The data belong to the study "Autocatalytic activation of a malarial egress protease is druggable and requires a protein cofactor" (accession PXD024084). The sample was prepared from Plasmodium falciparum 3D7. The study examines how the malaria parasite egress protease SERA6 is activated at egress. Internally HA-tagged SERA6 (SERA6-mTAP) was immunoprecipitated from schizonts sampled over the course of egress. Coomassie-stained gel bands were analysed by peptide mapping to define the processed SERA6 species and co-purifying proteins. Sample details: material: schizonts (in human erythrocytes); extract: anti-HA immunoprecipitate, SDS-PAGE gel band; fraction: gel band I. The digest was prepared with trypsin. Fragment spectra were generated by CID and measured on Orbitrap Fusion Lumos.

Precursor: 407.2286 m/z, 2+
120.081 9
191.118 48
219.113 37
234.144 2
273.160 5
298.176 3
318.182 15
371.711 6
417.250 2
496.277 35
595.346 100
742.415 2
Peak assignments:
  234.144 y2
  496.277 y4
  595.346 y5
  298.176 y5 2+
  742.415 y6
  371.711 y6 2+
  219.113 b2
  318.182 b3
  417.250 b4
  191.118 a2
  120.081 immonium F
Candidate sequences:
- AFVVYSK, high, 98%
Formula: C40H60N8O10
Calculated monoisotopic mass: 812.4432 Da
Bond coverage: 5 of 6
Organism: Plasmodium falciparum
Observed mass: 812.443 Da
Specificity: one end was not made by the enzyme
Stretches of unproven order: S6-K7